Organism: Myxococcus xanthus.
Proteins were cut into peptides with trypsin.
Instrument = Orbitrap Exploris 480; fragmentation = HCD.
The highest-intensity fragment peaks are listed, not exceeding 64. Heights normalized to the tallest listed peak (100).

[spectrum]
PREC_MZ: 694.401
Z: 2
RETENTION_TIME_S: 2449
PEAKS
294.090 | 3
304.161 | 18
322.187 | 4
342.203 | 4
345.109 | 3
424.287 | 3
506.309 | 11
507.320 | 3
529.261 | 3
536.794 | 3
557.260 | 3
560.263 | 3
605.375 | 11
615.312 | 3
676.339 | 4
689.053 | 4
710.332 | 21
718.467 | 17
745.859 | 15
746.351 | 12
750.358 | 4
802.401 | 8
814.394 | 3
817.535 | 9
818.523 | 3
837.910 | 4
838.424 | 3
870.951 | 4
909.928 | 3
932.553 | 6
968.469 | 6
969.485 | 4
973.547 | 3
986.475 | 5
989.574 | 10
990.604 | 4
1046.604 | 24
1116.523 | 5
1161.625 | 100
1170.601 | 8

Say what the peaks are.
  322.187 y2 +FR
  506.309 y4 +AL
  605.375 y5 +V
  718.467 y6 +L
  817.535 y7 +V
  932.553 y8 +D
  989.574 y9 +G
  1046.604 y10 +G
  1161.625 y11 +D
  342.203 b3 +LID

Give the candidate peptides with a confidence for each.
LIDGGDVLVALFR, confident